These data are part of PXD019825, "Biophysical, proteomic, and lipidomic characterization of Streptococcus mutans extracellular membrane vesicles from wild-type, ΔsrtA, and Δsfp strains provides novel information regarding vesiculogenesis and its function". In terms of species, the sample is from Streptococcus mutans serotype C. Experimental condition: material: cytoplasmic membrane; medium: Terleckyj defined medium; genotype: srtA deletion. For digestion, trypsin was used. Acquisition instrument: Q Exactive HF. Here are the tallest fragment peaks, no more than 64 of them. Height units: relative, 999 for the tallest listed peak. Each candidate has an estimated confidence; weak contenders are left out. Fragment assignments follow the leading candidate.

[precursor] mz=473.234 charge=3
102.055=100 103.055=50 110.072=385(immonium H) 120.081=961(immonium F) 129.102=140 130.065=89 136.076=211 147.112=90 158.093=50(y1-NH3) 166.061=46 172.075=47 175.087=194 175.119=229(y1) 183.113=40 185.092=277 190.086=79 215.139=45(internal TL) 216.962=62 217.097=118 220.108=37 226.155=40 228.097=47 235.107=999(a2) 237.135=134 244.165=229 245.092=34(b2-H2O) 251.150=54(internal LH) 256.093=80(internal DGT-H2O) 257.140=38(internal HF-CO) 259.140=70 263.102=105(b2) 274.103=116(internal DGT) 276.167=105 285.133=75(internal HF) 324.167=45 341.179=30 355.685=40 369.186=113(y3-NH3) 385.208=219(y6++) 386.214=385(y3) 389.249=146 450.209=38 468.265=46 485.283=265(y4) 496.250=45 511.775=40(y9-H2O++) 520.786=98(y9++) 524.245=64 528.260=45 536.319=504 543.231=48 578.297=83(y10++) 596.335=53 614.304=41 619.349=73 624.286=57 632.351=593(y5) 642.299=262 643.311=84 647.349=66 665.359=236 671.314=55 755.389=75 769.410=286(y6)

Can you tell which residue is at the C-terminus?
Arginine, R.

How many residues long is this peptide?
Length: 12 residues.

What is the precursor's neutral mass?
Take the m/z, subtract 1.00728, multiply what remains by 3, and you get 1416.680 Da.

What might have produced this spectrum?
* DFDGTLHFVPNR: 99%
Probably mixed in: VHSFGNIEFLTR (3+), giving b2 237.135, y2 276.167, b3 324.167, y3 389.249, b5 528.260, y4 536.319, b6 642.299, y5 665.359